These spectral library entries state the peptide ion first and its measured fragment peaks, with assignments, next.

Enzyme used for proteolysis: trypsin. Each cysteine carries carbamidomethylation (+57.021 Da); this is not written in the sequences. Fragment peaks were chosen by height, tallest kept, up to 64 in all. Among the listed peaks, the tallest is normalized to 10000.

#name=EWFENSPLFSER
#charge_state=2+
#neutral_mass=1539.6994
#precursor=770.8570
│ Peak m/z │ Height │ Annotation │
│ 120.081 │ 10000 │ imm F │
│ 129.102 │ 651 │  │
│ 130.065 │ 1497 │  │
│ 132.081 │ 692 │  │
│ 136.075 │ 782 │  │
│ 139.051 │ 224 │  │
│ 143.118 │ 1156 │  │
│ 147.113 │ 215 │  │
│ 155.082 │ 506 │  │
│ 157.061 │ 2156 │  │
│ 159.092 │ 553 │ imm W │
│ 175.119 │ 1511 │ y1 │
│ 185.165 │ 2383 │  │
│ 187.087 │ 630 │  │
│ 201.124 │ 267 │  │
│ 202.082 │ 458 │ internal NS │
│ 204.134 │ 476 │  │
│ 211.144 │ 236 │ internal PL │
│ 213.159 │ 573 │  │
│ 215.140 │ 223 │  │
│ 244.092 │ 245 │ internal EN │
│ 249.123 │ 693 │ internal FE-CO │
│ 256.202 │ 1085 │  │
│ 267.116 │ 746 │  │
│ 270.123 │ 1309 │  │
│ 277.118 │ 1719 │ internal FE │
│ 280.108 │ 761 │  │
│ 284.123 │ 982 │  │
│ 284.196 │ 229 │  │
│ 288.134 │ 2478 │ a2 │
│ 298.119 │ 2253 │ b2-H2O │
│ 304.162 │ 212 │ y2 │
│ 313.113 │ 193 │  │
│ 316.129 │ 1851 │ b2 │
│ 391.199 │ 1398 │  │
│ 397.209 │ 946 │  │
│ 445.186 │ 837 │ b3-H2O │
│ 447.222 │ 864 │  │
│ 463.199 │ 490 │ b3 │
│ 470.263 │ 263 │  │
│ 478.193 │ 216 │ internal FENS │
│ 486.267 │ 611 │  │
│ 516.279 │ 204 │  │
│ 538.263 │ 1074 │ y4 │
│ 544.275 │ 504 │  │
│ 560.301 │ 257 │  │
│ 629.363 │ 458 │  │
│ 651.343 │ 515 │ y5 │
│ 657.359 │ 483 │  │
│ 661.352 │ 1074 │  │
│ 690.356 │ 220 │  │
│ 748.399 │ 4358 │ y6 │
│ 775.307 │ 193 │ b6-H2O │
│ 835.431 │ 2148 │ y7 │
│ 889.458 │ 611 │  │
│ 931.461 │ 204 │ y8-H2O │
│ 932.450 │ 786 │ y8-NH3 │
│ 933.437 │ 200 │  │
│ 949.473 │ 3284 │ y8 │
│ 1061.486 │ 724 │ y9-NH3 │
│ 1078.514 │ 2646 │ y9 │
│ 1132.531 │ 215 │  │
│ 1225.586 │ 2727 │ y10 │
│ 1227.573 │ 271 │  │
Match confidence: high